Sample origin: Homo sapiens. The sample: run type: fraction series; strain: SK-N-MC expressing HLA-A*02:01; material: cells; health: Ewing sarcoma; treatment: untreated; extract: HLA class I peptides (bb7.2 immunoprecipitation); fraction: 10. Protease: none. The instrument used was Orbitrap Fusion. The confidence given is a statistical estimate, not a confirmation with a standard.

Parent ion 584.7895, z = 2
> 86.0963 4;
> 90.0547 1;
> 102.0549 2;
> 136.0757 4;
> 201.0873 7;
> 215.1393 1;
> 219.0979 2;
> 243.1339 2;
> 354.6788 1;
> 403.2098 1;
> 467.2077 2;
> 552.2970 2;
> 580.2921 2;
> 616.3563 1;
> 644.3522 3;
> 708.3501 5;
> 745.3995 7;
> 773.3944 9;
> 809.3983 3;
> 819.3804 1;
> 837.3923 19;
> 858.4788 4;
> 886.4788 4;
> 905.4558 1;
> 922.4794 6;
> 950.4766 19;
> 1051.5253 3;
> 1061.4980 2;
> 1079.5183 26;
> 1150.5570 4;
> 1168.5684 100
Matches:
* YM[Oxidation]RIQELEA - 0.99
PTMs: oxidation on M2; Theoretical neutral mass: 1167.5594 Da; Precursor error: +4.3 ppm; Explained intensity: 91%; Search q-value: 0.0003; From protein: Janus kinase and microtubule-interacting protein 2 (JAKMIP2, Q96AA8)
Labelled peaks:
mz,ion
86.0963,L/I immonium
90.0547,y1
102.0549,E immonium
136.0757,Y immonium
201.0873,y2-H2O
219.0979,y2
354.6788,b5^2+
403.2098,b3-CH4SO
467.2077,b3
552.2970,a4
580.2921,b4
644.3522,b5-CH4SO
708.3501,b5
773.3944,b6-CH4SO
809.3983,a6
819.3804,b6-H2O
837.3923,b6
886.4788,b7-CH4SO
922.4794,a7
950.4766,b7
1051.5253,a8
1079.5183,b8
1168.5684,precursor